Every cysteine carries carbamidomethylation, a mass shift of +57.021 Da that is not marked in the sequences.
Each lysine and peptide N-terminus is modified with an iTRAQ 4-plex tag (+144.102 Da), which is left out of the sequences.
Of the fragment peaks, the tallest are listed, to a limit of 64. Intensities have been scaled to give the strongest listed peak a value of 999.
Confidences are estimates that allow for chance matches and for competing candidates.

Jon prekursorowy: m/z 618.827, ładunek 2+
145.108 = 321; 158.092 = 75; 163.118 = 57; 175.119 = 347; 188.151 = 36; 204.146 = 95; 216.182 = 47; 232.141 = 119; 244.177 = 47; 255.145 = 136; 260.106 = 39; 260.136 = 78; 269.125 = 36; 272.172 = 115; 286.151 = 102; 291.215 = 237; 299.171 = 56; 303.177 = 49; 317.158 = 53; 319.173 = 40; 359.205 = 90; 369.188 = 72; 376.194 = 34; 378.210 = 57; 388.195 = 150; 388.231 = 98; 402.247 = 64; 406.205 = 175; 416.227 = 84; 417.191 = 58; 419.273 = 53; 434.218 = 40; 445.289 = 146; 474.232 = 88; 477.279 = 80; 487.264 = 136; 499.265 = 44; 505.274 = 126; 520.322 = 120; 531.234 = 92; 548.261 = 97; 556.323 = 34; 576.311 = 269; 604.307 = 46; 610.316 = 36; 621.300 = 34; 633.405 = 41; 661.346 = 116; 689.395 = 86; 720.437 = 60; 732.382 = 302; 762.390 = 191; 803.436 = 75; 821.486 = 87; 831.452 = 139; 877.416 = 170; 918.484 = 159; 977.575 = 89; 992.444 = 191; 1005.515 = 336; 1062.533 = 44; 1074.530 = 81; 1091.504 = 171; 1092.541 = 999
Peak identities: 145.11 (tag ion), 158.09 (y1-NH3), 175.12 (y1), 204.15 (a1), 232.14 (b1), 260.11 (internal MQ), 286.15 (y2-NH3), 299.17 (internal ALN), 303.18 (y2), 319.17 (b2), 378.21 (a3), 388.20 (b3-H2O), 406.21 (b3), 416.23 (y7 2+), 417.19 (y3-NH3), 434.22 (y3), 477.28 (a4), 487.26 (b4-H2O), 505.27 (b4), 531.23 (y4-NH3), 548.26 (y4), 576.31 (b5), 610.32 (precursor-NH3 2+), 661.35 (y5), 689.40 (b6), 732.38 (y6), 803.44 (b7), 831.45 (y7), 918.48 (y8), 1005.52 (y9), 1062.53 (b9)
Sequence: SSSVALNMQR [confident, 99%]
Modifications: only the fixed ones
Formula: C47[13C]3H89N16[15N]O17S
Intensity explained: 50%
Bond coverage: 9 of 9
Order not fixed by the main ion series: none

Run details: Species: Mus musculus. The peptides come from proteins digested with trypsin. Tandem mass spectra were obtained on Q Exactive.